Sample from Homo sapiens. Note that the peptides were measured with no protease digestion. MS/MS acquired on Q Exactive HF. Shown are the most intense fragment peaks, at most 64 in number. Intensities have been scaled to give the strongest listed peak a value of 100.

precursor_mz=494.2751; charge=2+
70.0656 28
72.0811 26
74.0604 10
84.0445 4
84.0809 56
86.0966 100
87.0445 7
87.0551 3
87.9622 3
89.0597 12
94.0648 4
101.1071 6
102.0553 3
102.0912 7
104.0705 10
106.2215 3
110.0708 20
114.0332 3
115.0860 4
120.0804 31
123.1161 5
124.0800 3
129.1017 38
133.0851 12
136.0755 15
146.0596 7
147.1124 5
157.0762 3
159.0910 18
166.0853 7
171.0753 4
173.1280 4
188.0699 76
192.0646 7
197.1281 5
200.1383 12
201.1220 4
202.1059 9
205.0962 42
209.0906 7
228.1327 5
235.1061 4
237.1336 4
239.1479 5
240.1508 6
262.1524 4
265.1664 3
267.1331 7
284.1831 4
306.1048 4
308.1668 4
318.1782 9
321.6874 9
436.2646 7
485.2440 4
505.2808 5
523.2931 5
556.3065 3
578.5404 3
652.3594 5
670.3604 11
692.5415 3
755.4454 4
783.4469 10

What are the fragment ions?
ion	m/z
imm. V	72.0811
imm. K-NH3	84.0809
imm. L/I	86.0966
a1	101.1071
imm. H	110.0708
imm. F	120.0804
imm. W	159.0910
b2	200.1383
y1	205.0962
internal SF	235.1061
internal VH	237.1336
b5++	262.1524
internal AVH	308.1668
y2	318.1782
b4	436.2646
internal HSFL	485.2440
b5-H2O	505.2808
b5	523.2931
b6-H2O	652.3594
b6	670.3604
a7	755.4454
b7	783.4469

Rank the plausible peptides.
1. KAVHSFLW - 99%

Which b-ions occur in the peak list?
b2, b4, b5, b6 and b7.

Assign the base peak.
Identity of m/z 86.0966: imm. L/I - the immonium ion of leucine or isoleucine.

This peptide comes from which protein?
Diamine oxidase [copper-containing] (AOC1, P19801), residues 42 to 49.

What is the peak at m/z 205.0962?
The ion y1 gives the peak at m/z 205.0962; it corresponds to the last residue (W), charge 1+.